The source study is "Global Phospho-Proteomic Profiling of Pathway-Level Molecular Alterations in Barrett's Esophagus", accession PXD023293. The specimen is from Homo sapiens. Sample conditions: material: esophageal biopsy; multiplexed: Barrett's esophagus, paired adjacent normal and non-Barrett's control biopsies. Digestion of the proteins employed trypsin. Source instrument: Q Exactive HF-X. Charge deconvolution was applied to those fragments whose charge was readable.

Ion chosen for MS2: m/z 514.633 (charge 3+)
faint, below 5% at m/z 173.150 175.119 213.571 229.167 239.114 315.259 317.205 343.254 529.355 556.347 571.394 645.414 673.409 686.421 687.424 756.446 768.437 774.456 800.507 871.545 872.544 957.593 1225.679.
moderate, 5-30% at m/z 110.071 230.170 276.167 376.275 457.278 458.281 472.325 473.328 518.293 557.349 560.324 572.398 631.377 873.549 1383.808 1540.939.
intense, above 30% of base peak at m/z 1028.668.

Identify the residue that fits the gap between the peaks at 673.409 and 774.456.
With a residue mass of 101.048, threonine (T) matches the gap of 101.047.

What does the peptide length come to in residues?
The peptide is 12 residues long.

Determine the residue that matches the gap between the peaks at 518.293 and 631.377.
A gap of 113.084 fits leucine or isoleucine (L/I), residue mass 113.084.

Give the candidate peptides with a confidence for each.
[TMT6plex]-TATGLTHIIETR (prob. 99%)

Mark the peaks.
ion	m/z
tag ion	230.170
H immonium	110.071
b4	560.324
y2	276.167
y5	631.377
y4	518.293
b5	673.409
b6	774.456
y6	768.437
y1	175.119
b6-H2O	756.446
a5	645.414

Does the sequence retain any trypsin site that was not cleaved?
Zero.

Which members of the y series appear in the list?
y1, y2, y4, y5 and y6.

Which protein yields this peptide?
Intermembrane lipid transfer protein VPS13C (VPS13C, Q709C8), residues 674 to 685.